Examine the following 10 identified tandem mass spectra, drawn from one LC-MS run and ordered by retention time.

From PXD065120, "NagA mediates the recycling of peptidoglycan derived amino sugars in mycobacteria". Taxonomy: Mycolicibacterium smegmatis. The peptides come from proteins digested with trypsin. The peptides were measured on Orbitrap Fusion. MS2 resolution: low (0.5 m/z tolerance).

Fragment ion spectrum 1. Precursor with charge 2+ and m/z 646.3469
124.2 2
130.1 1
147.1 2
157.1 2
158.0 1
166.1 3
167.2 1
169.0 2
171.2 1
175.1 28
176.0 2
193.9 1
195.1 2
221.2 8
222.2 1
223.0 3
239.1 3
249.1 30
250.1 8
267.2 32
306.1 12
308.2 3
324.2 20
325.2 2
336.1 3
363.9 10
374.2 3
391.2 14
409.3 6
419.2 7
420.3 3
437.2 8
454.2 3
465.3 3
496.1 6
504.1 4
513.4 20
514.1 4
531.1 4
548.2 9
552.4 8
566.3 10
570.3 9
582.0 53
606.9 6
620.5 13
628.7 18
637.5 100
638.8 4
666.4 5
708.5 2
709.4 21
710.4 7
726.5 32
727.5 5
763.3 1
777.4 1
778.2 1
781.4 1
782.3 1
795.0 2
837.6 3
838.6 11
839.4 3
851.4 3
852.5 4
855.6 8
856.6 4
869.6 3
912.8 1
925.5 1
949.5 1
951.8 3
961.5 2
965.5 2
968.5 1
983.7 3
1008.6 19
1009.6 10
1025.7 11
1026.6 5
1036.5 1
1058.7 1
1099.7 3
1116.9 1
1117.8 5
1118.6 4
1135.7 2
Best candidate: EHGIEPVAQRR (confidence 99%)
Molecular formula: C54H90N20O17 | Calculated monoisotopic mass: 1290.6793 Da | Residues whose order the peaks leave open: P6-R10
Peak labels:
175.1 → y1
726.5 → y6
363.9 → y6(2+)
855.6 → y7
1025.7 → y9
582.0 → y10(2+)
267.2 → b2
324.2 → b3
437.2 → b4
566.3 → b5
1117.8 → b10
708.5 → y6-H2O
709.4 → y6-NH3
837.6 → y7-H2O
838.6 → y7-NH3
1008.6 → y9-NH3
249.1 → b2-H2O
306.1 → b3-H2O
419.2 → b4-H2O
548.2 → b5-H2O
1099.7 → b10-H2O
239.1 → a2
409.3 → a4
513.4 → y9(2+) or y4-NH3
637.5 → precursor-H2O(2+)
420.3 → b4-H2O isotope
710.4 → y6-NH3 isotope
727.5 → y6 isotope
839.4 → y7-NH3 isotope
856.6 → y7 isotope
1009.6 → y9-NH3 isotope
1026.6 → y9 isotope

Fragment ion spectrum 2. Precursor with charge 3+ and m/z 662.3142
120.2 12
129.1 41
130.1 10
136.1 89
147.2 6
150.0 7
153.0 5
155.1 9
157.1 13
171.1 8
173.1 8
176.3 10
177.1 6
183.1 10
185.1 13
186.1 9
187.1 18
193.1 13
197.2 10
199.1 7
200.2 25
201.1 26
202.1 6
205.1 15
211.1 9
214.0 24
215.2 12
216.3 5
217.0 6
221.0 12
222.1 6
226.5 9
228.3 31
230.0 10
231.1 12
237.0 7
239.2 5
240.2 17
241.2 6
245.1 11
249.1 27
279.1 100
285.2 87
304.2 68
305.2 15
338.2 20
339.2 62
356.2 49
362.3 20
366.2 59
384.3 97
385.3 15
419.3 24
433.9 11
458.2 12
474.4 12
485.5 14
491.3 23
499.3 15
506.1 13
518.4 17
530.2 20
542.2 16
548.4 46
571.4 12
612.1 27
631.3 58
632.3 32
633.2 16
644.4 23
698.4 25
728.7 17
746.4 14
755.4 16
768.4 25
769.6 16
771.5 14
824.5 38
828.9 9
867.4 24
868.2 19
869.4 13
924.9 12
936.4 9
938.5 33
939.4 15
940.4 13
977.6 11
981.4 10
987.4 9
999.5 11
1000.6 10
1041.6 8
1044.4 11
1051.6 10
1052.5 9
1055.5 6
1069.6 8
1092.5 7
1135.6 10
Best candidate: VETM[+15.9949]LGDTAIAVHPDDER (confidence 98%)
Molecular formula: C82H133N23O32S | Calculated monoisotopic mass: 1983.9208 Da | Residues whose order the peaks leave open: V1-M4, G6-A9, P14-D15, E17-R18
Peak labels:
304.2 → y2
419.3 → y3
631.3 → y5
768.4 → y6
867.4 → y7
938.5 → y8
1051.6 → y9
698.4 → y13(2+)
239.2 → b4(2+)
201.1 → a2
632.3 → y5 isotope
939.4 → y8 isotope
1052.5 → y9 isotope

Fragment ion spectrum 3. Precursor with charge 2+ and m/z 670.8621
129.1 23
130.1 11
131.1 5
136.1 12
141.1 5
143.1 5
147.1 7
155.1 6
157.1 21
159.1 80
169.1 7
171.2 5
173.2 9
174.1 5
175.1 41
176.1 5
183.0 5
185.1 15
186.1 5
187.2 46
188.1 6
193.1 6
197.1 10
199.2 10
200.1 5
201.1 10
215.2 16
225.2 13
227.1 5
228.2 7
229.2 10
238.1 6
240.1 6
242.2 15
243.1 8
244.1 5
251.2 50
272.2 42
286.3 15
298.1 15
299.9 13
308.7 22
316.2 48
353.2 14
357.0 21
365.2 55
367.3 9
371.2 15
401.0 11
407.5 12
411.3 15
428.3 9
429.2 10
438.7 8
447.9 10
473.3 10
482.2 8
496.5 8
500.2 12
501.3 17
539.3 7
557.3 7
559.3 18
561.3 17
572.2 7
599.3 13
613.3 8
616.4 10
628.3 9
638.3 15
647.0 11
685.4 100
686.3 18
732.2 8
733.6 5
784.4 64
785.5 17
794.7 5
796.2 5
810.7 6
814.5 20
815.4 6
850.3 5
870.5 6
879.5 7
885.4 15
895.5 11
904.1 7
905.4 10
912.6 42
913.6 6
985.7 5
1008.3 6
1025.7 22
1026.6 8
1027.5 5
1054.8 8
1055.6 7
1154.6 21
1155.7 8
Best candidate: SVELQVGQEVPR (confidence 99%)
Molecular formula: C57H97N17O20 | Calculated monoisotopic mass: 1339.7096 Da | Residues whose order the peaks leave open: S1-V2
Peak labels:
175.1 → y1
272.2 → y2
371.2 → y3
500.2 → y4
628.3 → y5
685.4 → y6
784.4 → y7
912.6 → y8
1025.7 → y9
1154.6 → y10
187.2 → b2
316.2 → b3
429.2 → b4
557.3 → b5
157.1 → y1-H2O
353.2 → y3-H2O
895.5 → y8-NH3
169.1 → b2-H2O
298.1 → b3-H2O
411.3 → b4-H2O
539.3 → b5-H2O
638.3 → b6-H2O
159.1 → a2
686.3 → y6 isotope
785.5 → y7 isotope
913.6 → y8 isotope
1026.6 → y9 isotope
1155.7 → y10 isotope

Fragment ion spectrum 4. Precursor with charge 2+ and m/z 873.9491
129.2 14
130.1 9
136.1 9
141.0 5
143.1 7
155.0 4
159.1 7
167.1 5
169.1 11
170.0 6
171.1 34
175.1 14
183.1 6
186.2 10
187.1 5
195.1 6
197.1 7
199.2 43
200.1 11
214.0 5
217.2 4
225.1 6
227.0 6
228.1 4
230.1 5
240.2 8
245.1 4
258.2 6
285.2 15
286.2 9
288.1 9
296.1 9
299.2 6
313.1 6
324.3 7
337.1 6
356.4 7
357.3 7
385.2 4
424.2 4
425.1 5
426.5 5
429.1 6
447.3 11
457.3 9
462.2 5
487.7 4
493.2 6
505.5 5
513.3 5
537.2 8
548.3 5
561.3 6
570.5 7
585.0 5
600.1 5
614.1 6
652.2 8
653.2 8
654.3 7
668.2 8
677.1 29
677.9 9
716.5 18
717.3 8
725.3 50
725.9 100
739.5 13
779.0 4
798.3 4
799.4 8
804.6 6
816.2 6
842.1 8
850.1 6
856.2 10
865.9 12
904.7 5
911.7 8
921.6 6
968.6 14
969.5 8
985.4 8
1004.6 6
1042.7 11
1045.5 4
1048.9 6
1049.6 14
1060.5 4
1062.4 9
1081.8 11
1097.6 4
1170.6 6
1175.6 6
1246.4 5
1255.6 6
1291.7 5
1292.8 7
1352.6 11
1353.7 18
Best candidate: VVVPPGTEGLSYTGNEK (confidence 99%)
Molecular formula: C77H123N19O27 | Calculated monoisotopic mass: 1745.8836 Da | Residues whose order the peaks leave open: G6-T7, G9-L10, S11-Y12, G14-K17
Peak labels:
447.3 → y4
548.3 → y5
798.3 → y7
968.6 → y9
1097.6 → y10
1255.6 → y12
1352.6 → y13
677.1 → y13(2+)
725.3 → y14(2+)
199.2 → b2
129.2 → y1-H2O
258.2 → y2-H2O
716.5 → y14-H2O(2+)
171.1 → a2
921.6 → a10
136.1 → imm Y
969.5 → y9 isotope

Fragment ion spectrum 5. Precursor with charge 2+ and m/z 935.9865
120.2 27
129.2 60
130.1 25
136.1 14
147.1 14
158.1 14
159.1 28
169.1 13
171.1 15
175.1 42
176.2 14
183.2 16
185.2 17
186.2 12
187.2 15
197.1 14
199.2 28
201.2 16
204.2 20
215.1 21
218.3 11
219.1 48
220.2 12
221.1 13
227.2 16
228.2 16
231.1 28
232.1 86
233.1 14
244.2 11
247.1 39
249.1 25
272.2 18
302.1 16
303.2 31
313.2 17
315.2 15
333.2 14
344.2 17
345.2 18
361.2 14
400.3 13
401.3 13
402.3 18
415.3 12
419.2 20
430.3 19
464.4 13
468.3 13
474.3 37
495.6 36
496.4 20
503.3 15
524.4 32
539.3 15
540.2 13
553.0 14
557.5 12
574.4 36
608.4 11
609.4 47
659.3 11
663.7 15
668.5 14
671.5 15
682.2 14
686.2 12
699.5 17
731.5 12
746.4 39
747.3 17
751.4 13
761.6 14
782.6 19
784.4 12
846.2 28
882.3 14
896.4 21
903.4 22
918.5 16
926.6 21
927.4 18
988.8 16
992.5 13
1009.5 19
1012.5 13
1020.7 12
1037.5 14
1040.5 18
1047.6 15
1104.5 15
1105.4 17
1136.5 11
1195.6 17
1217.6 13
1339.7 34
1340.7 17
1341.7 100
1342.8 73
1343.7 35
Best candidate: FTLGLGSGENLNEHVVGK (confidence 99%)
Molecular formula: C82H131N23O27 | Calculated monoisotopic mass: 1869.9585 Da | Residues whose order the peaks leave open: F1-T2, L3-G4, G6-S7, G8-E9, N10-N12
Peak labels:
147.1 → y1
204.2 → y2
303.2 → y3
402.3 → y4
539.3 → y5
668.5 → y6
1009.5 → y9
1195.6 → y11
1339.7 → y13
249.1 → b2
419.2 → b4
129.2 → y1-H2O
231.1 → b2-H2O
344.2 → b3-H2O
221.1 → a2
1340.7 → y13 isotope

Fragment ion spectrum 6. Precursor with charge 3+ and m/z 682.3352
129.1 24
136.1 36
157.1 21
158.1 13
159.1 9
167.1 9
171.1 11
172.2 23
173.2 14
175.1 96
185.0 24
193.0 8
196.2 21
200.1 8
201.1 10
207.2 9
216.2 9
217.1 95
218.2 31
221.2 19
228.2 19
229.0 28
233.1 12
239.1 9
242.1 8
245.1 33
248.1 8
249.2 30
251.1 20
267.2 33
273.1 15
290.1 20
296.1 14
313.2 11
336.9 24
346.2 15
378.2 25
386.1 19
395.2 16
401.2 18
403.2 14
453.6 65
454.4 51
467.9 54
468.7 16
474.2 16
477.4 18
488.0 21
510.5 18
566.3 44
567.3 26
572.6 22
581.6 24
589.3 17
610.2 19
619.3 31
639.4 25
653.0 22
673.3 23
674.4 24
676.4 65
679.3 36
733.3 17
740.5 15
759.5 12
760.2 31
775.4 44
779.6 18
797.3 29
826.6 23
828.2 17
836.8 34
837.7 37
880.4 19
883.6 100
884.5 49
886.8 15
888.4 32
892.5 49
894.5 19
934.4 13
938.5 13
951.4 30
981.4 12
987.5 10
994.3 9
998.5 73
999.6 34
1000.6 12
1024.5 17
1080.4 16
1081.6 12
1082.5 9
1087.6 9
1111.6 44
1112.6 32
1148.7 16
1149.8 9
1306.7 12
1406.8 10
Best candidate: MLQHETGHLDGFLYLDR (confidence 99%)
Molecular formula: C91H137N25O27S | Calculated monoisotopic mass: 2043.9836 Da | Residues whose order the peaks leave open: M1-L2, H4-E5, T6-G7
Peak labels:
175.1 → y1
290.1 → y2
403.2 → y3
566.3 → y4
679.3 → y5
883.6 → y7
998.5 → y8
1111.6 → y9
1406.8 → y12
836.8 → y14(2+)
245.1 → b2
797.3 → b7
934.4 → b8
467.9 → b8(2+)
610.2 → b11(2+)
740.5 → b13(2+)
157.1 → y1-H2O
273.1 → y2-NH3
217.1 → a2
676.4 → precursor-H2O(3+)
136.1 → imm Y
884.5 → y7 isotope
999.6 → y8 isotope
1112.6 → y9 isotope

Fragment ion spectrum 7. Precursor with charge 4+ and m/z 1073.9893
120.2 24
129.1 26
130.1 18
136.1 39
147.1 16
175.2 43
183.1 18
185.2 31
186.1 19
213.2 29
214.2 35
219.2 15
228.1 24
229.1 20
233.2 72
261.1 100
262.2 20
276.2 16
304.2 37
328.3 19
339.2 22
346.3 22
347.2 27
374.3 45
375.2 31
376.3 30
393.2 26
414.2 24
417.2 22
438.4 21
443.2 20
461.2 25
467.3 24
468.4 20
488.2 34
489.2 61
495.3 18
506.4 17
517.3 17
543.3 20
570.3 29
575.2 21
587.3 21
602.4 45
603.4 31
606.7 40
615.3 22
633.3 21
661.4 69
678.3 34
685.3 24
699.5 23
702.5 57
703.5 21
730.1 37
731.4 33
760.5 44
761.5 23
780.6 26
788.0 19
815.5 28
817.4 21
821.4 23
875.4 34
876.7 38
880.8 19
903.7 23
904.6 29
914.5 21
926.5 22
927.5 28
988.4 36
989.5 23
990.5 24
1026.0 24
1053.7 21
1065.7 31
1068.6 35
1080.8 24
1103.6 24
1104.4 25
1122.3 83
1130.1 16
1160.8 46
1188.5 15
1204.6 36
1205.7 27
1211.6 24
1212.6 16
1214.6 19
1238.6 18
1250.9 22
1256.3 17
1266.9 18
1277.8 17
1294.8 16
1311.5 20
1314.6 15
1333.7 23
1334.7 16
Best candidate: LDPYLNVDPGTM[+15.9949]NPFQHGEVFVTEDGAETDLDVGHYER (confidence 98%)
Molecular formula: C188H274N48O66S | Calculated monoisotopic mass: 4291.9280 Da | Residues whose order the peaks leave open: L1-Y4, N6-V7, D8-T23, E24-D25, G26-A27, G34-H35
Peak labels:
175.2 → y1
304.2 → y2
467.3 → y3
661.4 → y5
760.5 → y6
875.4 → y7
438.4 → y7(2+)
988.4 → y8
1103.6 → y9
1204.6 → y10
1333.7 → y11
731.4 → y13(2+)
489.2 → b4
602.4 → b5
815.5 → b7
1294.8 → b23(2+)
587.3 → y4-NH3
120.2 → imm F
136.1 → imm Y
761.5 → y6 isotope
989.5 → y8 isotope
1205.7 → y10 isotope
1334.7 → y11 isotope

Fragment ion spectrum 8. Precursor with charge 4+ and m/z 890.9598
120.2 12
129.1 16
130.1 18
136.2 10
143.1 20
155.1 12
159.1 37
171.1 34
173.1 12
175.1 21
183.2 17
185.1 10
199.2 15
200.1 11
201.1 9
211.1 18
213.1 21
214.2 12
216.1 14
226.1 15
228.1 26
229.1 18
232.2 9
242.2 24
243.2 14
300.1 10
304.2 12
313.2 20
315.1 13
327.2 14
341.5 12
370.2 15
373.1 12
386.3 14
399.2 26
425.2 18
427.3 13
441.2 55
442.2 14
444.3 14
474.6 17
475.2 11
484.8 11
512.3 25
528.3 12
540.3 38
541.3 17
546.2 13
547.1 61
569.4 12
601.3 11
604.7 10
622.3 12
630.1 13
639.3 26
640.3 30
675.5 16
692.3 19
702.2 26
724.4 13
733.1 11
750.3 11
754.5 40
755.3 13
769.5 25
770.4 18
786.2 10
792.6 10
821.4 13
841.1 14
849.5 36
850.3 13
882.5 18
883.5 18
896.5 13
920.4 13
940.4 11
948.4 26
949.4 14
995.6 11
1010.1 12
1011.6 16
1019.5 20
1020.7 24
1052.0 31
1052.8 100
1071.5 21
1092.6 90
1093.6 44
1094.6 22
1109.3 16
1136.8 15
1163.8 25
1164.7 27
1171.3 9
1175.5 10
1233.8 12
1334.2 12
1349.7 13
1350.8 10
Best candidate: GLPDGEFFGVVVQLPGASGAVVDWAPLIEQAHER (confidence 99%)
Molecular formula: C163H246N42O48 | Calculated monoisotopic mass: 3559.8100 Da | Residues whose order the peaks leave open: G1-L2, P3-G9, V11-L14, P15-V22, W24-A25
Peak labels:
175.1 → y1
304.2 → y2
441.2 → y3
512.3 → y4
640.3 → y5
769.5 → y6
882.5 → y7
995.6 → y8
1092.6 → y9
547.1 → y9(2+)
1349.7 → y11
675.5 → y11(2+)
733.1 → y12(2+)
1052.0 → y20(2+)
171.1 → b2
920.4 → b9
1019.5 → b10
1163.8 → y10 or y22-H2O(2+)
120.2 → imm F
159.1 → imm W
442.2 → y3 isotope
1093.6 → y9 isotope
1350.8 → y11 isotope

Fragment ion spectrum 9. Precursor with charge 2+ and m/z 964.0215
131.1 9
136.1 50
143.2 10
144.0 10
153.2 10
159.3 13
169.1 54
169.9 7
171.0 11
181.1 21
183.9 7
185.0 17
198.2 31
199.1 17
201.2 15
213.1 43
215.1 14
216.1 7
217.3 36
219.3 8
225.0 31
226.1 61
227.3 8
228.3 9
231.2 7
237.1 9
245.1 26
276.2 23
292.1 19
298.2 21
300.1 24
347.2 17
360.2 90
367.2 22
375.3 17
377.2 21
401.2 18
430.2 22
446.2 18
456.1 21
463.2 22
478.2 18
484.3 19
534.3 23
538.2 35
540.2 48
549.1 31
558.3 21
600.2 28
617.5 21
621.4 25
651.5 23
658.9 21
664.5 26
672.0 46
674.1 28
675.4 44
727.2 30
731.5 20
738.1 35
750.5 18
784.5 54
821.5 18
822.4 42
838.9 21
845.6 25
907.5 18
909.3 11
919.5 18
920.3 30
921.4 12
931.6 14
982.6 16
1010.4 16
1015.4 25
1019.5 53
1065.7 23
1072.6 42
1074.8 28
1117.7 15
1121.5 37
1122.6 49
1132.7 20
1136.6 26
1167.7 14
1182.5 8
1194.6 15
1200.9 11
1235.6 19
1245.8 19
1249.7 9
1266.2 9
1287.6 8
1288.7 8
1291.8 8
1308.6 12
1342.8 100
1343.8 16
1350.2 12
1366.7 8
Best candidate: YPVPQPLLVDIVDTMAR (confidence 99%)
Molecular formula: C88H143N21O25S | Calculated monoisotopic mass: 1926.0285 Da | Residues whose order the peaks leave open: Y1-V3, P4-Q5, V12-D13, M15-R17
Peak labels:
377.2 → y3
478.2 → y4
920.3 → y8
1019.5 → y9
1132.7 → y10
1245.8 → y11
1342.8 → y12
672.0 → y12(2+)
784.5 → y14(2+)
360.2 → b3
1122.6 → b10
1235.6 → b11
921.4 → y8 isotope
1343.8 → y12 isotope

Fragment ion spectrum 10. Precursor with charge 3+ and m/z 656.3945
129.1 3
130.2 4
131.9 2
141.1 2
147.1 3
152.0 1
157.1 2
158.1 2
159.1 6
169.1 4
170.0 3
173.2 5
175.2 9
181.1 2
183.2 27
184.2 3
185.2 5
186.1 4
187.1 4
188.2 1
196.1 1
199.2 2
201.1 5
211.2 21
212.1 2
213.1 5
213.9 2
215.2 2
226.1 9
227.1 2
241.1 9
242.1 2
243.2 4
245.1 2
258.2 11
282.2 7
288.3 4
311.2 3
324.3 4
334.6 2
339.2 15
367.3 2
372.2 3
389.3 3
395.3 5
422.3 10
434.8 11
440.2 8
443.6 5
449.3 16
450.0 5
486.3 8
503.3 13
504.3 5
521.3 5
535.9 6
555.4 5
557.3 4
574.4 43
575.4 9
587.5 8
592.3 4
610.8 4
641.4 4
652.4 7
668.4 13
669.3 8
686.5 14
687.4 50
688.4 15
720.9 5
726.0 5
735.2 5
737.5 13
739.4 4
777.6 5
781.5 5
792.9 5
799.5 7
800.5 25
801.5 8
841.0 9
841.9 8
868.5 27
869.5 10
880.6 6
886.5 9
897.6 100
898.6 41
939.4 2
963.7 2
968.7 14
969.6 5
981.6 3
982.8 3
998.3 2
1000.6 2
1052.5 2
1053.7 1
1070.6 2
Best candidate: FPQLTVLSIAPLLANTIR (confidence 99%)
Molecular formula: C92H155N23O24 | Calculated monoisotopic mass: 1966.1615 Da | Residues whose order the peaks leave open: F1-T5
Peak labels:
175.2 → y1
288.3 → y2
389.3 → y3
503.3 → y4
574.4 → y5
687.4 → y6
800.5 → y7
897.6 → y8
449.3 → y8(2+)
968.7 → y9
587.5 → b5
686.5 → b6
799.5 → b7
886.5 → b8
1070.6 → b10
841.0 → b16(2+)
372.2 → y3-NH3
557.3 → y5-NH3
668.4 → b6-H2O
868.5 → b8-H2O
981.6 → b9-H2O
504.3 → y4 isotope
575.4 → y5 isotope
669.3 → b6-H2O isotope
688.4 → y6 isotope
801.5 → y7 isotope
898.6 → y8 isotope
969.6 → y9 isotope